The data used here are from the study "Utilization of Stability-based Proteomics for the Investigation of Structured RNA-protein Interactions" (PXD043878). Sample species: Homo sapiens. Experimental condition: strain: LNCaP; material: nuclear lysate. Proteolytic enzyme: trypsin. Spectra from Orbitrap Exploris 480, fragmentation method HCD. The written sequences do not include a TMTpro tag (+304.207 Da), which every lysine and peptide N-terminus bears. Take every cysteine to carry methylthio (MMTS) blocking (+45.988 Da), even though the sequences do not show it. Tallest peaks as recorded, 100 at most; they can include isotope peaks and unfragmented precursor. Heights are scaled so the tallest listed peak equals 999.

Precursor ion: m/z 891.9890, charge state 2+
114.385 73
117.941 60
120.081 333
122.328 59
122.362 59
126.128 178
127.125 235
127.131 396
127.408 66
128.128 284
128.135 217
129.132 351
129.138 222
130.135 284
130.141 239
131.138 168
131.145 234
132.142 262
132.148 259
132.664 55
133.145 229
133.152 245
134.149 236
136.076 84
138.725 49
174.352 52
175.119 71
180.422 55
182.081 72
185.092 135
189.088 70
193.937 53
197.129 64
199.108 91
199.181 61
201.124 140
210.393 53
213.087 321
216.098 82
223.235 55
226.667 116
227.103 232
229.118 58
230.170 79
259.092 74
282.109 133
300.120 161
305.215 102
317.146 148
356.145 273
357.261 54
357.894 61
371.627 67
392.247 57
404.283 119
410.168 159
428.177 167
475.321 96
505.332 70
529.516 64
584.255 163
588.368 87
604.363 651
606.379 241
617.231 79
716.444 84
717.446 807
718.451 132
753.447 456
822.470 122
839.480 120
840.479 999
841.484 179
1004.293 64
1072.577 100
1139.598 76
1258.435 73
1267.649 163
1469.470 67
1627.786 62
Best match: SLTFSPDSQLLVTA - 0.99
Modified residues: only the fixed ones | Precursor error: -5.7 ppm | Matched intensity: 56% | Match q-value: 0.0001 | Protein: Superkiller complex protein 8 (SKIC8, Q9GZS3) | Protein positions: 195-208 | Protein's organism: Homo sapiens | Observed mass: 1781.963 Da | Termini: one end was not made by the enzyme | Order not shown by the fragments: P6-S8, L10-A14
Peak assignments:
  392.247 b1
  505.332 b2
  606.379 b3
  753.447 b4
  840.479 b5
  1139.598 b8
  1267.649 b9
  588.368 b3-H2O
  822.470 b5-H2O
  282.109 int SPD-H2O
  300.120 int SPD
  428.177 int PDSQ
  120.081 F immonium
  305.215 intact tag
  126.128 reporter
  127.125 reporter
  127.131 reporter
  128.128 reporter
  128.135 reporter
  129.132 reporter
  129.138 reporter
  130.135 reporter
  130.141 reporter
  131.138 reporter
  131.145 reporter
  132.142 reporter
  132.148 reporter
  133.145 reporter
  133.152 reporter
  134.149 reporter
  841.484 b5 iso1